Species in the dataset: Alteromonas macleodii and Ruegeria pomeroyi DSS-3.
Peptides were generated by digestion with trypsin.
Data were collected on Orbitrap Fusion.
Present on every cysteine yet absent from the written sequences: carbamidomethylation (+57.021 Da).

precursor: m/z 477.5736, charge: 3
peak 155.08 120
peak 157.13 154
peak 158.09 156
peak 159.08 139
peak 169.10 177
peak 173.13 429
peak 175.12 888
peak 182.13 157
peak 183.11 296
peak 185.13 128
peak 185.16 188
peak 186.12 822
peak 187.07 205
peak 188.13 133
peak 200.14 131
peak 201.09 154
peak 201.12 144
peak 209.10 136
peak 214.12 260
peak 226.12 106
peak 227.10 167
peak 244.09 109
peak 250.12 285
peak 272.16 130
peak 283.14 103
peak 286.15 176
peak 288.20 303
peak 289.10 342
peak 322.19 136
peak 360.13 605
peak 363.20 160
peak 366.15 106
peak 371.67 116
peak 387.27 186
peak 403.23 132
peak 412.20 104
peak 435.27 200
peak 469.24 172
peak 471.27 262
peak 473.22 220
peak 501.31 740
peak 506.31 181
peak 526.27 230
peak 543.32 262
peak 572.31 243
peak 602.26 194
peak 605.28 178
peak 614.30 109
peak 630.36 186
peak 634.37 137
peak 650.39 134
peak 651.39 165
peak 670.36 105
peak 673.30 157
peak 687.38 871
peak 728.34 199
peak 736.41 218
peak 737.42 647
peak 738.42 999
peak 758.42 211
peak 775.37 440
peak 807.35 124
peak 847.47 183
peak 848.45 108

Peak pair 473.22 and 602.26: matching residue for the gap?
The residue matching the gap of 129.04 is glutamate (E), residue mass 129.04.

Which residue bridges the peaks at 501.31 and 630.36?
It works out to 129.05, which fits glutamate (E) (residue mass 129.04).

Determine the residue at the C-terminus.
R = arginine.

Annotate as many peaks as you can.
175.12	y(1) +R
288.20	y(2) +I
387.27	y(3) +V
501.31	y(4) +N
630.36	y(5) +E
687.38	y(6) +G
758.42	y(7) +A
289.10	b(2) +CQ
360.13	b(3) +A
473.22	b(4) +I
602.26	b(5) +E
673.30	b(6) +A
158.09	y(1)-NH3
670.36	y(6)-NH3

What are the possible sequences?
CQAIEAAGENVIR
Estimated confidence: firm, 99%

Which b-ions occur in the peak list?
b2, b3, b4, b5 and b6.

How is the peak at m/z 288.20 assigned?
At m/z 288.20: y(2), corresponding to the last 2 residues (IR), charge 1+.

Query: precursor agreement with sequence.
Calculated m/z: 477.5734; error: +0.4 ppm.

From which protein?
Transcriptional regulator, LysR family (SPO3779, Q5LLY6, Ruegeria pomeroyi), residues 82 to 94.